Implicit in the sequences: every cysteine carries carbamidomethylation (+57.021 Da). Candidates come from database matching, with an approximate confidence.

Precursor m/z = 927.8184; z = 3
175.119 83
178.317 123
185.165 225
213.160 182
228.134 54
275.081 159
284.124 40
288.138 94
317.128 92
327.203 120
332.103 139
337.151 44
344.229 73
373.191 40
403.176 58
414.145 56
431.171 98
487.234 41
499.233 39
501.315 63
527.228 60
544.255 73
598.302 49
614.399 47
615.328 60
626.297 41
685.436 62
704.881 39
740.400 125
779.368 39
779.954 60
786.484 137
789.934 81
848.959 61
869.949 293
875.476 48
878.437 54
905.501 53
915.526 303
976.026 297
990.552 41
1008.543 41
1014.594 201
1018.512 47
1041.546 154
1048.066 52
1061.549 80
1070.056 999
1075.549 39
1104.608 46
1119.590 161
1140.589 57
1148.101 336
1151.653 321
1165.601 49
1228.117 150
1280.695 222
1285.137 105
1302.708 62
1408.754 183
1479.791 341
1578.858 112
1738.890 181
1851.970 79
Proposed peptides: {"VLNCGVGMVICVAQEHVETALNVLR": "highly likely"}
Mods: only the fixed ones | Molecular formula: C118H201N35O36S3 | Calculated monoisotopic mass: 2780.4136 Da | Precursor error: +7.1 ppm | Explained intensity: 84% | Backbone bonds with an ion: 21 of 24 | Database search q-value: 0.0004
Peak assignments: 175.119 (y1), 185.165 (a2), 213.160 (b2), 228.134 (int. LN), 275.081 (int. NC), 288.138 (int. VGM), 317.128 (int. CGV), 327.203 (b3), 332.103 (int. NCG), 373.191 (int. VIC), 431.171 (int. NCGV), 487.234 (b4), 501.315 (y4), 527.228 (b5-NH3), 544.255 (b5), 614.399 (y5), 626.297 (b6-NH3), 685.436 (y6), 704.881 (y12^2+), 740.400 (y13^2+), 786.484 (y7), 789.934 (y14^2+), 869.949 (y15^2+), 915.526 (y8), 976.026 (y17^2+), 1014.594 (y9), 1041.546 (y18^2+), 1061.549 (y19-NH3^2+), 1070.056 (y19^2+), 1119.590 (y20^2+), 1148.101 (y21^2+), 1151.653 (y10), 1228.117 (y22^2+), 1280.695 (y11), 1285.137 (y23^2+), 1408.754 (y12), 1479.791 (y13), 1578.858 (y14), 1738.890 (y15), 1851.970 (y16)

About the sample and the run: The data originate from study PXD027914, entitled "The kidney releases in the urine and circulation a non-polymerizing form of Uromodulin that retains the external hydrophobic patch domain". Protein cleavage by trypsin. Fragmentation type: HCD.